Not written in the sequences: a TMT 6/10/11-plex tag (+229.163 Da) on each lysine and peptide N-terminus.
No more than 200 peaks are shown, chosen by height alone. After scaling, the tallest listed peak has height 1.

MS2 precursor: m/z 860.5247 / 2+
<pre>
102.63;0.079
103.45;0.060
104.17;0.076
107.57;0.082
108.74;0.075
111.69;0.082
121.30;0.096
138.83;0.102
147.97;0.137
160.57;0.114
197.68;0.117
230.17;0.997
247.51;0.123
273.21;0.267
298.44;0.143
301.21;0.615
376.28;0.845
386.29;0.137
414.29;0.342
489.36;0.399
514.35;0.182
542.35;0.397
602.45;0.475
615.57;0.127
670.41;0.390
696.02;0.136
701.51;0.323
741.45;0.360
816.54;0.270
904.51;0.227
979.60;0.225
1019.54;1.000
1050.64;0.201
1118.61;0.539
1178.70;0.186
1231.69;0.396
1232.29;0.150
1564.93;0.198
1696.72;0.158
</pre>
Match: ALQQAYDVLIK 99%
Monoisotopic mass: 1719.0337 Da
Explained intensity: 81%
Backbone bonds with an ion: 10 of 10
Order not shown by the fragments: none
Matched peaks: intact tag = 230.17, a1 = 273.21, b1 = 301.21, y1 = 376.28, a2 = 386.29, b2 = 414.29, y2 = 489.36, a3 = 514.35, b3 = 542.35, y3 = 602.45, b4 = 670.41, y4 = 701.51, b5 = 741.45, y5 = 816.54, b6 = 904.51, y6 = 979.60, b7 = 1019.54, y7 = 1050.64, b8 = 1118.61, y8 = 1178.70, b9 = 1231.69

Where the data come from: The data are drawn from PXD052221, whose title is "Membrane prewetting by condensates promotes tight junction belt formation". The sample under study is from Canis lupus familiaris. The sample: strain: MDCK-II. Protease: trypsin. Note that the instrument was Orbitrap Fusion Lumos.